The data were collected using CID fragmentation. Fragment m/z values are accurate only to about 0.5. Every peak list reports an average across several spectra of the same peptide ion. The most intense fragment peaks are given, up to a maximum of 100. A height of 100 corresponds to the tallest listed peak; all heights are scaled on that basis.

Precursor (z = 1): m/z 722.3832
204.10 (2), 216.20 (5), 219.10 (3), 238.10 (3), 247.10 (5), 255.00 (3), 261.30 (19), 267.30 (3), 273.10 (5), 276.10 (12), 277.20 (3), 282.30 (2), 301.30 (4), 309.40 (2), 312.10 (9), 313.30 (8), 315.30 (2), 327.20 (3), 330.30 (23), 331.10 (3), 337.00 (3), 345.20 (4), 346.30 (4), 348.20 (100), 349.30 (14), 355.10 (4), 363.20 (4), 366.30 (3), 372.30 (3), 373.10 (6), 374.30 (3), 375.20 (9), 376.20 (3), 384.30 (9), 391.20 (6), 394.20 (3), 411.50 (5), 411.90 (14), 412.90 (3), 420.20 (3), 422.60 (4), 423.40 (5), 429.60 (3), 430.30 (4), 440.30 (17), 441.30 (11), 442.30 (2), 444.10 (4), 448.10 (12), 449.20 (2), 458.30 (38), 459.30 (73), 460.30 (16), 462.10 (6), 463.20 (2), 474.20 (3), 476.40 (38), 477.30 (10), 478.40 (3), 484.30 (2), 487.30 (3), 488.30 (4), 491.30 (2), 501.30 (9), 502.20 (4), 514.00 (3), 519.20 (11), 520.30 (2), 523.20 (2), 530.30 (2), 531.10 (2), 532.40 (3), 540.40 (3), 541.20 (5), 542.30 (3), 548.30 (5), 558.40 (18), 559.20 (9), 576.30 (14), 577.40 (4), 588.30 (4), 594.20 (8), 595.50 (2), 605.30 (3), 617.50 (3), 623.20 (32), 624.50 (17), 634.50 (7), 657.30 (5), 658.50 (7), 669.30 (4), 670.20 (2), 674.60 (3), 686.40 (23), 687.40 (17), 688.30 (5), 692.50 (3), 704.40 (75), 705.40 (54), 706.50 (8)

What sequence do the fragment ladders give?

With a charge of 1+, the precursor at m/z 722.3832 amounts to 721.376 Da as a neutral molecule.

From the C-terminus, the y series, with water plus one proton (19.018) as its origin:
y? 261.30: +242.28 = possibly E + L/I, or K/Q + N
y? 348.20: +86.90 = S
y? 476.40: +128.20 = K/Q
y? 623.20: +146.80 = F
Final y -> MH+: 99.18 = V

The b series is read from the N-terminus and starts from a proton (1.007):
b? 375.20: +374.19 = a gap, not read here
b? 519.20: +144.00 = possibly G + S
b? 576.30: +57.10 = G
Gap from the last b ion to MH+ - H2O: 128.07 = K/Q

b 519.20 plus y 261.30 differs from the neutral mass plus two protons by 57.11 = G

Record: peptide VFQSGGK, matched; mass 721.376 Da, calculated. The ladders do not distinguish K from Q.

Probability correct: 0.99
Fragment assignments: y3 261.30, y4 348.20, y5 476.40, y6 623.20, b3 375.20, b5 519.20, b6 576.30, y5-18 458.30, y5-17 459.30, b5-18 501.30, b6-18 558.40, p-18 704.40, b3 isotope 376.20, y5-17 isotope 460.30, y5 isotope 477.30, b5 isotope 520.30, b6 isotope 577.40